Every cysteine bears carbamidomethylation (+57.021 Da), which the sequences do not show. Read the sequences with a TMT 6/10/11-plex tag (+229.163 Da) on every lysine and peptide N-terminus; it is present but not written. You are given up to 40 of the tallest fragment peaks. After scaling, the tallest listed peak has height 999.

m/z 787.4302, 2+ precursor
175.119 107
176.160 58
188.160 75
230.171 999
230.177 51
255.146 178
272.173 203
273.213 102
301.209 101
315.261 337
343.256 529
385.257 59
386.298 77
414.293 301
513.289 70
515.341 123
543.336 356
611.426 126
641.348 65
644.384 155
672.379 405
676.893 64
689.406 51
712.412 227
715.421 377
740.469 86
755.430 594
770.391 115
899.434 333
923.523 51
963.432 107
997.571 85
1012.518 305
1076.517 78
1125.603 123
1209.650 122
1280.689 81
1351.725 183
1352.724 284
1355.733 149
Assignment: AM(+15.99)EQEELIIPR
Confidence: almost certain, 99%
Next best: none in contention
PTMs: oxidation on M2 | Elemental formula: C65[13C]4H117N16[15N]O22S | Error: +4.7 ppm | Share of listed intensity explained: 50% | Backbone bonds with an ion: 8 of 10 | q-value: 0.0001 | Protein: Uncharacterized protein (Dhaf_3302, B8G2H0) | Protein positions: 85-95 | Species: Desulfitobacterium hafniense
Peak labels: {"175.119": "y1", "272.173": "y2", "385.257": "y3", "611.426": "y5", "740.469": "y6", "997.571": "y8", "301.209": "b1", "963.432": "b6", "1076.517": "b7", "255.146": "y2-NH3", "1209.650": "y10-CH4SO", "513.289": "b3-CH4SO", "641.348": "b4-CH4SO", "770.391": "b5-CH4SO", "899.434": "b6-CH4SO", "1012.518": "b7-CH4SO", "1125.603": "b8-CH4SO", "273.213": "a1", "755.430": "precursor-CH4SO++", "230.171": "tag ion"}

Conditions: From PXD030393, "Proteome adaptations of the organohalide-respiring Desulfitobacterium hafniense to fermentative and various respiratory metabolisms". The sample was obtained from Desulfitobacterium hafniense DCB-2. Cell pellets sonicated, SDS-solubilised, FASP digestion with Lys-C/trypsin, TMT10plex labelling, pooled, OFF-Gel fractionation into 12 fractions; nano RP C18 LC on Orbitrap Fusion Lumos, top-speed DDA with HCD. Sample details: strain: DCB-2; material: cells; extract: OFF-Gel peptide fraction; fraction: 01. The protease here was trypsin. Fragmentation: HCD; instrument: Orbitrap Fusion Lumos.